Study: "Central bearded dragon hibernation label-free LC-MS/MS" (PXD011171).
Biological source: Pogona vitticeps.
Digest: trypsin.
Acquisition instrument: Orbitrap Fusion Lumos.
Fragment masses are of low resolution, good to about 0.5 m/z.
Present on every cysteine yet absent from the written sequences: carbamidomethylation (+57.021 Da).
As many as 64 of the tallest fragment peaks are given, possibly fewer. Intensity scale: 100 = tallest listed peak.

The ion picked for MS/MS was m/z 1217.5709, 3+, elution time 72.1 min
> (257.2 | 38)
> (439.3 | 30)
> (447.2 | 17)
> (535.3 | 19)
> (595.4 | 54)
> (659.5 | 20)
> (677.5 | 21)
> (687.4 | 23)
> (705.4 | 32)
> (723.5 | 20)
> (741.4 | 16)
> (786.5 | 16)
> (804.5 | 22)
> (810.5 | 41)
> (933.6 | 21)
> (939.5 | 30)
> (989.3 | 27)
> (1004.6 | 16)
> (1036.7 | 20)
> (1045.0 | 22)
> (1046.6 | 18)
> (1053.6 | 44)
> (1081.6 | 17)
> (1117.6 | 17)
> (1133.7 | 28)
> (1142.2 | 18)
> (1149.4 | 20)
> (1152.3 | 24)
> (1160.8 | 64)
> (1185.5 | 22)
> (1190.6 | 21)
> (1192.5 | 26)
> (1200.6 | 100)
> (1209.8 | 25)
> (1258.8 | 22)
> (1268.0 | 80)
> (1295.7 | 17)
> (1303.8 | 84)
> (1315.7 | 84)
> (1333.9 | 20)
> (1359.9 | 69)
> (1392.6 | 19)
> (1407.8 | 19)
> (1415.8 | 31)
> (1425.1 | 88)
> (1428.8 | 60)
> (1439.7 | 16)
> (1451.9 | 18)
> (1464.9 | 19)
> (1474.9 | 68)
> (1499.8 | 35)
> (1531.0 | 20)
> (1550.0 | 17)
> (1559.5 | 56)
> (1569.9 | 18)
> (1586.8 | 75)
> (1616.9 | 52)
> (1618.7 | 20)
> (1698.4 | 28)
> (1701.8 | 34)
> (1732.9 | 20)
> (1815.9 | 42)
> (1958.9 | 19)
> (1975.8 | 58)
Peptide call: AGQYDGLVELATICALCNDSALDFNESKGVYEK, very high, 99%
PTMs: only the fixed ones
Chemical formula: C157H244N40O56S2
Calculated mass: 3649.6916 Da
Bonds covered: 23 of 32
Observed mass: 3649.691 Da
Order not shown by the fragments: A1-Q3, Y4-D5, G6-L7, T12-I13, C14-A15, G29-V30, Y31-K33
Labelled peaks:
- 257.2: b3
- 439.3: y3
- 535.3: b5
- 595.4: y5
- 659.5: y17+++
- 677.5: a7
- 687.4: b7-H2O
- 705.4: b7
- 723.5: y6
- 786.5: b8-H2O
- 804.5: b8
- 810.5: y7
- 933.6: b9
- 939.5: y8
- 1045.0: y18++
- 1046.6: b10
- 1053.6: y9
- 1117.6: b11
- 1160.8: y20++
- 1190.6: a12
- 1200.6: y10
- 1258.8: y22-H2O++
- 1268.0: y22++
- 1315.7: y11
- 1359.9: y24++
- 1428.8: y12
- 1464.9: b27++ or y26-H2O++
- 1499.8: y13
- 1550.0: y28-H2O++
- 1569.9: y14-NH3
- 1586.8: y14
- 1701.8: y15
- 1815.9: y16
- 1958.9: y17-NH3
- 1975.8: y17